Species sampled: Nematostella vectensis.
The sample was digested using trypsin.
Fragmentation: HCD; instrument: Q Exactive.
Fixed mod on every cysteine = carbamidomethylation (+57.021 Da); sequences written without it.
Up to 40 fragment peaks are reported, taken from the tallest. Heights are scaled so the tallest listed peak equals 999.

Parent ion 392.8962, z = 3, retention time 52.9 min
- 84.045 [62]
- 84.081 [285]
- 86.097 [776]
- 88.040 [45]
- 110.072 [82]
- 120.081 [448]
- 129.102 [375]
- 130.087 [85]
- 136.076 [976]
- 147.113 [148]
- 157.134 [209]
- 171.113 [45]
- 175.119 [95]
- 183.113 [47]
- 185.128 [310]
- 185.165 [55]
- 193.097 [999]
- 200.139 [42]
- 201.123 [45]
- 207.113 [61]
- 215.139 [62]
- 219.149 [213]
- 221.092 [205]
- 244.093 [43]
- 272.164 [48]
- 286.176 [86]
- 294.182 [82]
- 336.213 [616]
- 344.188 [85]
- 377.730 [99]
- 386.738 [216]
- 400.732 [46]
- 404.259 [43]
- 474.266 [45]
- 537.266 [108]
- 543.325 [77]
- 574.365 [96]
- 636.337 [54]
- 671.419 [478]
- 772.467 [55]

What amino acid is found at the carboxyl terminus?
Lysine, symbol K.

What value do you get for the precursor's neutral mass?
1175.667 Da, found by subtracting 1.00728 from the m/z and multiplying the difference by 3.

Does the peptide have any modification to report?
Nope.

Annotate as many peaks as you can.
84.081 (imm(K-NH3)); 86.097 (imm(L/I)); 129.102 (y1-H2O); 130.087 (y1-NH3); 136.076 (imm(Y)); 147.113 (y1); 157.134 (internal AL-CO); 171.113 (internal GL); 185.128 (internal AL); 193.097 (a2); 215.139 (internal LT); 221.092 (b2); 286.176 (internal ALT); 336.213 (y6++); 377.730 (y7-H2O++); 386.738 (y7++); 404.259 (y3); 574.365 (y5); 671.419 (y6); 772.467 (y7)

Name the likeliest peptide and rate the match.
GYALTPGLTRK [very strong]

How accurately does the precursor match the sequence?
Referenced to the computed m/z of 392.8960, the error is +0.4 ppm.